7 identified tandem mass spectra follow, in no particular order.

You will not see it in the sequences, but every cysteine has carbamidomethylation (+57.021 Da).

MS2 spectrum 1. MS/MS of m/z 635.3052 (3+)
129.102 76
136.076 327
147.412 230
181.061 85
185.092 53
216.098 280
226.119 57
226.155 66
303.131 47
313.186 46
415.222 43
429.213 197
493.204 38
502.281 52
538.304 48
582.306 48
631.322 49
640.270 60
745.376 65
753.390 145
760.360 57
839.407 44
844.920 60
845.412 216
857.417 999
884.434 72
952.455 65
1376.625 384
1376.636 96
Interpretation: SQSPKPQMYPEEHFAK
Assignment confidence: almost certain, 99%
Precursor error: +0.2 ppm
Bond coverage: 9 of 15
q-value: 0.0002
Protein match: BAG domain-containing protein Samui isoform X1 (LOC113494748, A0A7E5VL35)
Position in protein: 312-327
Order taken from the database: S1-Q2, P4-K5, P6-Q7, H13-K16
Fragment assignments: 502.281 is y4, 631.322 is y5 +E, 760.360 is y6 +E, 857.417 is y7 +P, 429.213 is y7²⁺, 1376.625 is y11, 844.920 is y14²⁺ +SPK, 216.098 is b2 +SQ, 303.131 is b3 +S, 753.390 is b7, 884.434 is b8 +M, 129.102 is y1-H2O, 839.407 is y7-H2O, 952.455 is precursor²⁺, 185.092 is int. SP, 226.119 is int. PQ, 226.155 is int. PK, 313.186 is int. SPK, 493.204 is int. PEEH, 582.306 is int. PKPQM, 640.270 is int. PEEHF, 745.376 is int. PKPQMY, 136.076 is imm Y

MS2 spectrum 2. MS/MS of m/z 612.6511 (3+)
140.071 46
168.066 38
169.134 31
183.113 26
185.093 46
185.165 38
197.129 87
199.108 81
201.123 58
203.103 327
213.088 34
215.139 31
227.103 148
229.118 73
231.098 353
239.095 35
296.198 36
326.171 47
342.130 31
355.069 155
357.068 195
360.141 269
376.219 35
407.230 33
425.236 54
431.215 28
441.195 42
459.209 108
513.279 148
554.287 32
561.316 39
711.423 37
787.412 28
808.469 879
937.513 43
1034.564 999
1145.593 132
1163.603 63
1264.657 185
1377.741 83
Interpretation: TEEVITEPEPVVHQTK
Assignment confidence: almost certain, 99%
Precursor error: +0.1 ppm
Bond coverage: 10 of 15
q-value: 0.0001
Protein match: Uncharacterized protein LOC113503390 (LOC113503390, A0A7E5WL96)
Position in protein: 1024-1039
Order taken from the database: T1-E2, P10-V12, Q14-K16
Fragment assignments: 376.219 is y3 +QTK, 513.279 is y4 +H, 808.469 is y7 +PVV, 937.513 is y8 +E, 1034.564 is y9 +P, 1163.603 is y10 +E, 1264.657 is y11 +T, 1377.741 is y12 +I, 231.098 is b2 +TE, 360.141 is b3 +E, 459.209 is b4 +V, 1145.593 is y10-H2O, 213.088 is b2-H2O, 342.130 is b3-H2O, 441.195 is b4-H2O, 554.287 is b5-H2O, 203.103 is a2, 431.215 is a4, 169.134 is int. PV-CO, 197.129 is int. PV, 199.108 is int. EP-CO, 201.123 is int. EV-CO, 215.139 is int. IT, 227.103 is int. EP, 229.118 is int. EV, 296.198 is int. PVV, 326.171 is int. EPV, 561.316 is int. PVVHQ

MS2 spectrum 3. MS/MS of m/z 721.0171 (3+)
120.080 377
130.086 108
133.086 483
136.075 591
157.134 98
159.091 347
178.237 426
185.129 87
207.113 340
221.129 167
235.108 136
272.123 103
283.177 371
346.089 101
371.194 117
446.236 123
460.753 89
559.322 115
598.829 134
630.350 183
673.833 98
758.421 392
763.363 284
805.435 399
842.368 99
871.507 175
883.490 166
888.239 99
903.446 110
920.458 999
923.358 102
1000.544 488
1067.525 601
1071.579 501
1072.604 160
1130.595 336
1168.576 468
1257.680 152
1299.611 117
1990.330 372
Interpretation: YASAVGVDVMTFDSETELVK
Assignment confidence: highly likely, 90%
Precursor error: -0.1 ppm
Bond coverage: 7 of 19
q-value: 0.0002
Order taken from the database: Y1-A2, S3-D8, S14-K20
Fragment assignments: 805.435 is y7, 920.458 is y8 +D, 1067.525 is y9 +F, 1168.576 is y10 +T, 1299.611 is y11 +M, 235.108 is b2 +YA, 763.363 is b8, 130.086 is y1-NH3, 207.113 is a2, 272.123 is int. GVD, 371.194 is int. VGVD, 120.080 is imm F, 136.075 is imm Y

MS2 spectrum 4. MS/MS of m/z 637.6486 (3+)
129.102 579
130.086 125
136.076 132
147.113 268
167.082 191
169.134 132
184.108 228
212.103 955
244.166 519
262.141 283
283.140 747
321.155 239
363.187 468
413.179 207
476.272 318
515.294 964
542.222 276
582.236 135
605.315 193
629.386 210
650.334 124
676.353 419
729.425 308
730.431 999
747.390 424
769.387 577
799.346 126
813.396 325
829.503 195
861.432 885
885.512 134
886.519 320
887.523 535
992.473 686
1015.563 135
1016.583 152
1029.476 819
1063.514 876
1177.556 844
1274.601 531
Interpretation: VKPNSNEISEYCFVPK
Assignment confidence: highly likely, 90%
Precursor error: -0.2 ppm
Bond coverage: 6 of 15
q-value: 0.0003
Order taken from the database: V1-E7, S9-E10, C12-V14
Fragment assignments: 147.113 is y1 +K, 244.166 is y2 +P, 650.334 is y5 +CFV, 813.396 is y6 +Y, 1029.476 is y8 +SE, 769.387 is b7, 129.102 is y1-H2O, 130.086 is y1-NH3, 136.076 is imm Y

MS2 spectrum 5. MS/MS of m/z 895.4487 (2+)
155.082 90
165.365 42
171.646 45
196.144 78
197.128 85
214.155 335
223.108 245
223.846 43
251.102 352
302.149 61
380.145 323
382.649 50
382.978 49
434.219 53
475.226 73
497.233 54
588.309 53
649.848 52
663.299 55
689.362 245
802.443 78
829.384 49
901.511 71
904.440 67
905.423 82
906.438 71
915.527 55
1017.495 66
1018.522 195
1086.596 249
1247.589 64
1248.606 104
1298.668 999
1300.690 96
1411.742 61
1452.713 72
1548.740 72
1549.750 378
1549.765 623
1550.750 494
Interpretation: QIPGFTELQLNDQMR
Assignment confidence: highly likely, 90%
Precursor error: -0.0 ppm
Bond coverage: 6 of 14
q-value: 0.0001
Order taken from the database: Q1-I2, P3-F5, T6-E7, Q9-L10, N11-D12, Q13-R15
Fragment assignments: 434.219 is y3 +QMR, 663.299 is y5 +ND, 904.440 is y7 +QL, 1017.495 is y8 +L, 1247.589 is y10 +TE, 1548.740 is y13 +PGF, 214.155 is a2

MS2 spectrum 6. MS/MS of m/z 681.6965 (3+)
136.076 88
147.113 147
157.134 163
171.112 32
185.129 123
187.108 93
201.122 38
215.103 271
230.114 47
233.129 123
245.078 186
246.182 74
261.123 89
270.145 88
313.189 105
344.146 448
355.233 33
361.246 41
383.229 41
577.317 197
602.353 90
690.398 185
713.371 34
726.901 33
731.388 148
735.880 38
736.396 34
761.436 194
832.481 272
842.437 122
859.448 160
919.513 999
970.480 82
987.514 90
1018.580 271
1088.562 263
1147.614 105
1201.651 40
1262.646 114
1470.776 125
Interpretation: ALQPYPTAITQQEDQLVK
Assignment confidence: almost certain, 99%
Precursor error: -0.4 ppm
Bond coverage: 11 of 17
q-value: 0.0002
Protein match: Dolichyl-diphosphooligosaccharide--protein glycosyltransferase subunit 1 (LOC113496782, A0A7E5VU81)
Position in protein: 140-157
Order taken from the database: A1-L2, P4-Y5, P6-A8, D14-L16
Fragment assignments: 147.113 is y1 +K, 246.182 is y2 +V, 602.353 is y5 +DQL, 731.388 is y6 +E, 859.448 is y7 +Q, 987.514 is y8 +Q, 1088.562 is y9 +T, 1201.651 is y10 +I, 1470.776 is y13 +PTA, 735.880 is y13²⁺, 185.129 is b2 +AL, 313.189 is b3 +Q, 842.437 is b8, 713.371 is y6-H2O, 970.480 is y8-NH3, 726.901 is y13-H2O²⁺, 157.134 is a2, 270.145 is int. PTA, 383.229 is int. PTAI, 136.076 is imm Y

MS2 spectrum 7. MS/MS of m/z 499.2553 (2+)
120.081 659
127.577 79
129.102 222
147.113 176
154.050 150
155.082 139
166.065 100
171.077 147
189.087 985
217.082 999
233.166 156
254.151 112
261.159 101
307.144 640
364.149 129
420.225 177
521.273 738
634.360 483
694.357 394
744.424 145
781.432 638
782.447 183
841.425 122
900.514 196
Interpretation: SEFLTLCK
Assignment confidence: almost certain, 99%
Precursor error: +1.0 ppm
Bond coverage: 6 of 7
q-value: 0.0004
Protein match: CDK5RAP3-like protein (LOC113493437, A0A7E5VG05)
Position in protein: 158-165
Order taken from the database: S1-E2
Fragment assignments: 147.113 is y1 +K, 307.144 is y2 +C, 420.225 is y3 +L, 521.273 is y4 +T, 634.360 is y5 +L, 781.432 is y6 +F, 217.082 is b2 +SE, 364.149 is b3 +F, 129.102 is y1-H2O, 189.087 is a2, 233.166 is int. FL-CO, 261.159 is int. FL, 120.081 is imm F

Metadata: Species in the dataset: Spodoptera frugiperda and Trichoplusia ni. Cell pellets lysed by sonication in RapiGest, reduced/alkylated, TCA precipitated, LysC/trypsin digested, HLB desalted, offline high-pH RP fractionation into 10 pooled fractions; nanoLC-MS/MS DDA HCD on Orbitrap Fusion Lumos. Digested with trypsin. Where isotope peaks gave a fragment's charge, it was converted to its singly charged m/z.